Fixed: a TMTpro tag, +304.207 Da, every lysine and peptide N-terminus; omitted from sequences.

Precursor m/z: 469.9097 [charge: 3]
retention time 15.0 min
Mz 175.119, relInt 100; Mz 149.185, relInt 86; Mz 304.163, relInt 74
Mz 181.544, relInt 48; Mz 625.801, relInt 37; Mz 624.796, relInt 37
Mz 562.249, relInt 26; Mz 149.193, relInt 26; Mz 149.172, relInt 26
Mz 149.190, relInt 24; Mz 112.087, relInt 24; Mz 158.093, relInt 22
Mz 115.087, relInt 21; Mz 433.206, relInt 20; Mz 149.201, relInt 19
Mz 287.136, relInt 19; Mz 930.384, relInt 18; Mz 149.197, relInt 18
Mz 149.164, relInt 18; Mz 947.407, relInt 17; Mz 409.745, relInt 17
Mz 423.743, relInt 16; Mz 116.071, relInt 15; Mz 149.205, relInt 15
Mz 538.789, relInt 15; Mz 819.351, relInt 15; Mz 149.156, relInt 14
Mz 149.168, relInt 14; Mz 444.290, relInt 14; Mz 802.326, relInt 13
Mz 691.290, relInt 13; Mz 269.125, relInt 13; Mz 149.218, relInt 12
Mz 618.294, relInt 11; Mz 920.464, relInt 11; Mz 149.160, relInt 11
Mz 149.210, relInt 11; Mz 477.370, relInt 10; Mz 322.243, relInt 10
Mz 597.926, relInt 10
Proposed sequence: RQQEEEER
Conf.: 0.99
Other candidates: -
Error: -0.1 ppm
Bonds covered: 7 of 7
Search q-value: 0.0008
Taxon: Mus musculus
Ions assigned:
- immonium R-NH3, 112.087
- y1-NH3, 158.093
- y1, 175.119
- y2-NH3, 287.136
- y2, 304.163
- b4++, 423.743
- y3, 433.206
- y4, 562.249
- y5, 691.290
- y6-NH3, 802.326
- y6, 819.351
- y7-NH3, 930.384
- y7, 947.407

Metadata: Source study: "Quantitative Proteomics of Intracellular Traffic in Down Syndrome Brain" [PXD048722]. Sample origin: Mus musculus. Conditions of this sample: strain: Ts65Dn x B6C3F1 offspring; material: cerebral cortex synaptic fraction; extract: Triton-insoluble synaptic fraction. The protein sample was treated with trypsin for digestion. For these measurements the instrument was Orbitrap Fusion.